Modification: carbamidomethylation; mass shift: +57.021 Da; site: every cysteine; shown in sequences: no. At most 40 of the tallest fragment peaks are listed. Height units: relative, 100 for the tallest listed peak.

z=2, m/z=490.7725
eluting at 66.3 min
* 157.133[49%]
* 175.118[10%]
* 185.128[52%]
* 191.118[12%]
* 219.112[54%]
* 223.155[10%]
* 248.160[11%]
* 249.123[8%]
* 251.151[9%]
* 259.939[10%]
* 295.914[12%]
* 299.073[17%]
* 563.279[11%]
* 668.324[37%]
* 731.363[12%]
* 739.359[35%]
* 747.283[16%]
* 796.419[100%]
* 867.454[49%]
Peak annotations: 248.160: y2, 796.419: y8, 867.454: y9, 185.128: b2, 563.279: b6, 157.133: a2
Sequences that fit:
1. LAAGLDAVTK + a sodium ion in place of a proton (+21.982 Da) (site open) | about even
Neutral mass: 979.530 Da

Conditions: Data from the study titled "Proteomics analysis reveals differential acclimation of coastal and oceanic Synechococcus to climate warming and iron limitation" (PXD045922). Conditions of this sample: organism: Synechococcus sp; material: cells; medium: Aquil synthetic seawater. Digestion of the proteins employed trypsin. Spectrometer: Q Exactive.